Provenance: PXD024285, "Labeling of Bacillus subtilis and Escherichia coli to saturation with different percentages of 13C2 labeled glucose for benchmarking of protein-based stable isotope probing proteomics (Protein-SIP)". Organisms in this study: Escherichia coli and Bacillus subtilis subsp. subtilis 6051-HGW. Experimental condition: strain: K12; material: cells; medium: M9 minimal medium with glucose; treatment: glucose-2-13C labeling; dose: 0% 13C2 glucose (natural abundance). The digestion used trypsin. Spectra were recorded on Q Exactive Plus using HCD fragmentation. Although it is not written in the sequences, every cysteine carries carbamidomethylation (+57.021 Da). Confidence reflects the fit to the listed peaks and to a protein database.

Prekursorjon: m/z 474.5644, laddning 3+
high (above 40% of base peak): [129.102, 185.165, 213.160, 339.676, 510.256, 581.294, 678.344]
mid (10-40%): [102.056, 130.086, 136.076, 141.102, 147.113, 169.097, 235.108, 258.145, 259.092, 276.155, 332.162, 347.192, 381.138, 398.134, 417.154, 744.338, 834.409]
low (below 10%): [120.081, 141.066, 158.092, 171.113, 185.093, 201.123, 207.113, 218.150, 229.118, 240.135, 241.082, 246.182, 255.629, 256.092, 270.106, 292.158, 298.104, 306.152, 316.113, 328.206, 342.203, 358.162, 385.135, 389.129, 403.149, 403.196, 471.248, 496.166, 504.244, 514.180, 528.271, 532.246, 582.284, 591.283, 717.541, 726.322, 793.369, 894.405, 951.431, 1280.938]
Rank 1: LVEEGTDPAYAEK
P(correct): 0.99
PTMs: none; Elemental formula: C62H96N14O24; Calculated mass: 1420.6722 Da; Matched intensity: 80%; Cleavages seen: 11 of 12; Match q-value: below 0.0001; Protein: Ketol-acid reductoisomerase (NADP(+)) (ilvC, P58256); Taxon: Escherichia coli
Peak assignments: [(102.056, "immonium E"), (129.102, "y1-H2O"), (130.086, "y1-NH3"), (136.076, "immonium Y"), (141.102, "internal PA-CO"), (147.113, "y1"), (169.097, "internal PA"), (185.165, "a2"), (201.123, "internal VE-CO"), (207.113, "internal AY-CO"), (213.160, "b2"), (229.118, "internal VE"), (235.108, "internal AY"), (241.082, "internal EE-H2O"), (255.629, "y4++"), (258.145, "y2-H2O"), (259.092, "internal EE"), (276.155, "y2"), (298.104, "internal EEG-H2O"), (316.113, "internal EEG"), (332.162, "internal PAY"), (339.676, "y6++"), (342.203, "b3"), (347.192, "y3"), (358.162, "internal VEE"), (403.149, "internal EGTD"), (403.196, "internal PAYA"), (471.248, "b4"), (510.256, "y4"), (528.271, "b5"), (581.294, "y5"), (678.344, "y6"), (726.322, "b7-H2O"), (744.338, "b7"), (793.369, "y7"), (951.431, "y9")]